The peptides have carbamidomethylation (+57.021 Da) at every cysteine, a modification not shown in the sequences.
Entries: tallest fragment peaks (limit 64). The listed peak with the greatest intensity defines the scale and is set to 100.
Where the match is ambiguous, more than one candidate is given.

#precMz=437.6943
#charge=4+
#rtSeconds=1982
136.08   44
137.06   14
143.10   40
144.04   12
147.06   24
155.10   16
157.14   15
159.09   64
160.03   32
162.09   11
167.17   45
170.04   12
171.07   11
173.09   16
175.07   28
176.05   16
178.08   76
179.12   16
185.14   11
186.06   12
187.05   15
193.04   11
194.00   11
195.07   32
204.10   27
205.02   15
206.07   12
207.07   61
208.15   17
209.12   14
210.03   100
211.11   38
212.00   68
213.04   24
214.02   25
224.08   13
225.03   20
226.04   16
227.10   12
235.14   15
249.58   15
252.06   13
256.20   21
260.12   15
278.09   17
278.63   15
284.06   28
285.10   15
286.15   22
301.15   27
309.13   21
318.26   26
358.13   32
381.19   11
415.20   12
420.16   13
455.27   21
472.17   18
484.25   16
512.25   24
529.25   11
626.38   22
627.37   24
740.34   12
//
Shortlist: unidentified
Precursor neutral mass: 1746.748 Da

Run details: The digestion used trypsin. Dissociation method: HCD. Fragments were measured at unit resolution, so match them within 0.5 m/z.